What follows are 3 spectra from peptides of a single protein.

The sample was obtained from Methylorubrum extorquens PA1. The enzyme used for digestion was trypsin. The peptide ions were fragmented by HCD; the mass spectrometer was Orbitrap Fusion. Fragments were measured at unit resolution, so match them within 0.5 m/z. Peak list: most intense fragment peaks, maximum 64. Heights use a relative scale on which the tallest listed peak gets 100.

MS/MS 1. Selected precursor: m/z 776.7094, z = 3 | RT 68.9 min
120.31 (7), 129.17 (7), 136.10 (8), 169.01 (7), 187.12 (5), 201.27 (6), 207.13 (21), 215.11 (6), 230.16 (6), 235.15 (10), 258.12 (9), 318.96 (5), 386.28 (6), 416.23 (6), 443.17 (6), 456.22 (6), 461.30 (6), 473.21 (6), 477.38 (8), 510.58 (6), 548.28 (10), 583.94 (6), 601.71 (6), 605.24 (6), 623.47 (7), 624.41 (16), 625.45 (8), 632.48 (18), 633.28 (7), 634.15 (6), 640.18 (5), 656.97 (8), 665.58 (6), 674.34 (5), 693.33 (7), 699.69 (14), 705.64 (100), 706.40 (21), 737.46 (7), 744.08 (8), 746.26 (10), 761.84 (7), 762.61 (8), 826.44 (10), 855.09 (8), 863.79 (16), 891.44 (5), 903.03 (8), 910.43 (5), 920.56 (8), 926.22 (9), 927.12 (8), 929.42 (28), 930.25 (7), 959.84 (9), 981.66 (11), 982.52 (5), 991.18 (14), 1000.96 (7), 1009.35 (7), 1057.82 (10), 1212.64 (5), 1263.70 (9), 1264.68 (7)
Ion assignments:
ion	m/z
y4	456.22
y6	624.41
y7	737.46
y10²⁺	583.94
y11	1263.70
y11²⁺	632.48
y15²⁺	863.79
y16²⁺	929.42
y18²⁺	1057.82
b2	215.11
y1-H2O	129.17
y2-H2O	230.16
a2	187.12
y18³⁺ or y12²⁺	705.64
y6 iso1	625.45
y11 iso1	1264.68
Peptide: VDPC[+57.0215]MSEVFPWDKIPAAHTK, 99%

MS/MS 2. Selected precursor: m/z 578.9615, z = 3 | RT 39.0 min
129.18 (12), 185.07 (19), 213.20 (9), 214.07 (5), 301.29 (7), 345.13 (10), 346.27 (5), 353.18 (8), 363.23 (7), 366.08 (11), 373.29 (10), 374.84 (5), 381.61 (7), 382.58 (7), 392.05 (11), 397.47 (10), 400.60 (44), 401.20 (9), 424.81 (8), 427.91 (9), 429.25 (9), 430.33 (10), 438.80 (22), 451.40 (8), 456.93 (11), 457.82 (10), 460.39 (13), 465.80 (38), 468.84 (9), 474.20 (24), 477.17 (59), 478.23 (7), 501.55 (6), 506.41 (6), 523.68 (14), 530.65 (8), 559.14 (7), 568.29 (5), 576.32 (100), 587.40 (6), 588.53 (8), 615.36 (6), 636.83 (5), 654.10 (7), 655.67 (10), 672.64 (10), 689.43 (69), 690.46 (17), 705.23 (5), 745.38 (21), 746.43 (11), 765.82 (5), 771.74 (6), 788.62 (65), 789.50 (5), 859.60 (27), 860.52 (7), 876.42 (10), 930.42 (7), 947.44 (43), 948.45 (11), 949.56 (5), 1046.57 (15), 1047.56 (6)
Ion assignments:
ion	m/z
y3	363.23
y5	576.32
y6	689.43
y7	788.62
y8	859.60
b7	745.38
b7²⁺	373.29
b8	876.42
b8²⁺	438.80
b9	947.44
b9²⁺	474.20
b10	1046.57
b10²⁺	523.68
b9-NH3	930.42
y3-H2O or y6²⁺	345.13
b4 or y4	477.17
y6 iso1	690.46
b7 iso1	746.43
y7 iso1	789.50
y8 iso1	860.52
b9 iso1	948.45
b10 iso1	1047.56
Peptide: NQHPPGNMAVLVNSTR, 99%

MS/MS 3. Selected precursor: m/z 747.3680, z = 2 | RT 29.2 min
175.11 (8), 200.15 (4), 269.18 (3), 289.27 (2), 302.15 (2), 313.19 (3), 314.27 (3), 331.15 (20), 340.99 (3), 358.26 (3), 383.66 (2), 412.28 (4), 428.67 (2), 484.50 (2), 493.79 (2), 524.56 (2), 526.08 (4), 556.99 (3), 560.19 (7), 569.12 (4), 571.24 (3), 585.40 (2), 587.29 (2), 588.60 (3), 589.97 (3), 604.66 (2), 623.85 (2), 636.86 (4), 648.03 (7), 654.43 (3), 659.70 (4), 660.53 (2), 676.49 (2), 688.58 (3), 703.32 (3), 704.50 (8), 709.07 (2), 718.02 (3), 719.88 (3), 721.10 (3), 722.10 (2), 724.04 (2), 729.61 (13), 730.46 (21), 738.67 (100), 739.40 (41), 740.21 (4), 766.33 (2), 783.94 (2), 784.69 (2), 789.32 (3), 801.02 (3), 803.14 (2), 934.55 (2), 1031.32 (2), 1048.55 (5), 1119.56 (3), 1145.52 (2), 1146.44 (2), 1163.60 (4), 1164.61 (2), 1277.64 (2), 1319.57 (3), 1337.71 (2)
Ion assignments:
ion	m/z
y1	175.11
y2	331.15
y5	676.49
y11²⁺	648.03
b2	200.15
b4	358.26
b11	1163.60
b12	1319.57
y2-H2O	313.19
y2-NH3	314.27
y7-NH3	934.55
y9-NH3	1119.56
y11-NH3	1277.64
b3-H2O	269.18
b7-NH3	654.43
b11-H2O	1145.52
parent-H2O²⁺	738.67
b11 iso1	1164.61
Peptide: QASAANQFVMDRR, 99%

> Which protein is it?
Alcohol dehydrogenase (adhA, Q49134).

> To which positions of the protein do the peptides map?
QASAANQFVMDRR (363-375), VDPCMSEVFPWDKIPAAHTK (376-395), NQHPPGNMAVLVNSTR (399-414).

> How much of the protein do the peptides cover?
The protein has 432 residues and they cover 49 of them (11%).